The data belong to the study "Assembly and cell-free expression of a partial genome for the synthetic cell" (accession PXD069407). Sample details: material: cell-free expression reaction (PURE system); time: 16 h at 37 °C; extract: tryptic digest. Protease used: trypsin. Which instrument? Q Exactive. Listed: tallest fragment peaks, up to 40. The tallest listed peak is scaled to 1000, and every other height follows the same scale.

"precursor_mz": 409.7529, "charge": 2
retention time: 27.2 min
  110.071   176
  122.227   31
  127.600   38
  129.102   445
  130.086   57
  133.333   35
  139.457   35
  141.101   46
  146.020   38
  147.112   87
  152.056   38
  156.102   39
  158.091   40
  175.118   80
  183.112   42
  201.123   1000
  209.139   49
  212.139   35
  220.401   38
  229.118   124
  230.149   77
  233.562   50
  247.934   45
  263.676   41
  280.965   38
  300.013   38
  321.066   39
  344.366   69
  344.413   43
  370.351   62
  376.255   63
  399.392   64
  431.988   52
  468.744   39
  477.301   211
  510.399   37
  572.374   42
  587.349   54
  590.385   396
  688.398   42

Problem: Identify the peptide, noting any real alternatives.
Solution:
* DIITTKK	0.95

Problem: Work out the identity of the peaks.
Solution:
- a2, 201.123
- y1-H2O, 129.102
- y5, 590.385
- y4, 477.301
- b2, 229.118
- y1, 147.112
- y4-H2O 2+, 230.149
- y3, 376.255
- y1-NH3, 130.086
- y5-H2O, 572.374

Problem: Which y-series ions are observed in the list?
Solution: y1, y3, y4 and y5.